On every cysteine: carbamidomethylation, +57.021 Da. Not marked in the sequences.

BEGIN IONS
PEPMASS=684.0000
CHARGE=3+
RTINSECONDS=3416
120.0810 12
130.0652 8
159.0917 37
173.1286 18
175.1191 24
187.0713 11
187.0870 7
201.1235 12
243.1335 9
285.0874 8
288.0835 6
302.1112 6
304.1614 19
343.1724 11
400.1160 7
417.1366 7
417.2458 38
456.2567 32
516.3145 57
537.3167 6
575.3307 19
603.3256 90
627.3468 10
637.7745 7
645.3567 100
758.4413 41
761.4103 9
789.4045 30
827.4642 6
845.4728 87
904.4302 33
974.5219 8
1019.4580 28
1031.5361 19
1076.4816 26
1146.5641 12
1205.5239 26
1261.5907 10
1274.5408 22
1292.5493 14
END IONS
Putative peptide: RGELFWDDGESLEVLER (0.99)
Modifications: none
Matched intensity: 95%
Organism: Homo sapiens
Precursor neutral mass: 2048.978 Da
Residues the ladder does not order: R1-E3
Peak annotations: 120.0810 -> imm(F) | 159.0917 -> imm(W) | 173.1286 -> internal SL-CO | 175.1191 -> y1 | 187.0713 -> internal GE | 201.1235 -> internal SL | 243.1335 -> internal EL | 288.0835 -> internal DDG | 302.1112 -> internal WD | 304.1614 -> y2 | 343.1724 -> b3 | 417.2458 -> y3 | 456.2567 -> b4 | 516.3145 -> y4 | 575.3307 -> a5 | 603.3256 -> b5 | 627.3468 -> y5-H2O | 637.7745 -> b11-H2O 2+ | 645.3567 -> y5 | 758.4413 -> y6 | 761.4103 -> a6 | 789.4045 -> b6 | 827.4642 -> y7-H2O | 845.4728 -> y7 | 904.4302 -> b7 | 974.5219 -> y8 | 1019.4580 -> b8 | 1031.5361 -> y9 | 1076.4816 -> b9 | 1146.5641 -> y10 | 1205.5239 -> b10 | 1261.5907 -> y11 | 1274.5408 -> b11-H2O | 1292.5493 -> b11

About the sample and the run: The biological material was derived from Homo sapiens. The method of fragmentation was HCD.